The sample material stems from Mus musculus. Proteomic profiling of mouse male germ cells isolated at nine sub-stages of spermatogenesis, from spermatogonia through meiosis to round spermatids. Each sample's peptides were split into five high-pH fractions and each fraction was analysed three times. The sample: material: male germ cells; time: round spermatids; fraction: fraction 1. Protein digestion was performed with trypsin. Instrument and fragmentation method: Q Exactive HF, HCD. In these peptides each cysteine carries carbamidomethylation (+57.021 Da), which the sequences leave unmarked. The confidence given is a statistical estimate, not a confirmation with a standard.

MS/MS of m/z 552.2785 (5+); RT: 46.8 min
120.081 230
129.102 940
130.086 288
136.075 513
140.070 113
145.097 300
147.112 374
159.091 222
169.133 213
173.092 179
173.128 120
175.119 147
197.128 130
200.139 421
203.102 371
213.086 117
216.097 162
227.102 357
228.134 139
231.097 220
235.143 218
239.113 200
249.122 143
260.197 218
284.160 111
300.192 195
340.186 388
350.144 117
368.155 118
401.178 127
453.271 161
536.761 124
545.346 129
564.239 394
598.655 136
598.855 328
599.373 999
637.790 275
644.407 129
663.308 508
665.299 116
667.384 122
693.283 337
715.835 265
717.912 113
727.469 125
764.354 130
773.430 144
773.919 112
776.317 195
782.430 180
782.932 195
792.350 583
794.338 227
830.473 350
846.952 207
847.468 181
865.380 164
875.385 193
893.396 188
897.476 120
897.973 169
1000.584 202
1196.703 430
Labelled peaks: y1 +K at 147.112; y2 +I at 260.197; y5 +PEI at 599.373; y5++ at 300.192; y6 +K at 727.469; y8 +SW at 1000.584; y10 +PV at 1196.703; y10++ at 598.855; y11++ +H at 667.384; y12++ +T at 717.912; y13++ +E at 782.430; y14++ +E at 846.952; y15++ +T at 897.476; y15+++ at 598.655; b5 at 663.308; b6 +E at 792.350; b7 +T at 893.396; y1-H2O at 129.102; y1-NH3 at 130.086; y13-H2O++ at 773.430; y13-NH3++ at 773.919; b7-H2O at 875.385; a2 at 235.143; a6 at 764.354; internal-TA-CO at 145.097; internal-PV-CO at 169.133; internal-TA at 173.092; internal-PV at 197.128; internal-ET-CO at 203.102; internal-ET-H2O at 213.086; internal-PE at 227.102; internal-ET at 231.097; internal-TH at 239.113; internal-PVS at 284.160; internal-PEI at 340.186; internal-ETH-H2O at 350.144; internal-ETH at 368.155; internal-RED at 401.178; internal-PEII at 453.271; internal-YRED at 564.239; imm Y at 136.075; imm W at 159.091; y13++ isotope at 782.932; y15++ isotope at 897.973
Rank 1: VYREDETATEETHPVSWKPEIIK, near certain, 99%
Precursor mass error: -3.5 ppm
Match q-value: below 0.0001
From protein: Pleiotropic regulator 1 (Plrg1, Q922V4)
Species: Mus musculus
Measured neutral mass: 2756.356 Da